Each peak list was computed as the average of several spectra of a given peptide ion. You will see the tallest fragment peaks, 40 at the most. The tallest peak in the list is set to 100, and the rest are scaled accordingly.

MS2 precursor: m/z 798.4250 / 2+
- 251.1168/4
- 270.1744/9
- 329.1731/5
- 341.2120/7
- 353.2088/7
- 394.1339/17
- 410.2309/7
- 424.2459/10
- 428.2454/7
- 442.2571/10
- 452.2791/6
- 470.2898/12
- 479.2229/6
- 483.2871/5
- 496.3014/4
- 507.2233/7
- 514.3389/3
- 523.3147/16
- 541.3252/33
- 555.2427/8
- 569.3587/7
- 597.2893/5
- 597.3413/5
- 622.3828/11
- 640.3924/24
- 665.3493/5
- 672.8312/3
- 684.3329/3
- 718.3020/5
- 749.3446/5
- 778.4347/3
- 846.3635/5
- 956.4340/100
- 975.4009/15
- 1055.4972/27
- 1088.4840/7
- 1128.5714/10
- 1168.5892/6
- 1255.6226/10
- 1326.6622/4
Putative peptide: VAVASLVPFDSTSFR
Assignment confidence: good
Modifications: none
Intensity explained: 61%
Bond coverage: 6 of 14
Residues whose order the peaks leave open: V1-V3, P8-D10, S11-R15
Marked peaks:
597.2893	y5
956.4340	y8
1055.4972	y9
1168.5892	y10
1255.6226	y11
1326.6622	y12
270.1744	b3
341.2120	b4
428.2454	b5
541.3252	b6
640.3924	b7
410.2309	b5-18
523.3147	b6-18
622.3828	b7-18
329.1731	internal AVAS

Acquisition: organism=Zea mays. The method of fragmentation was CID.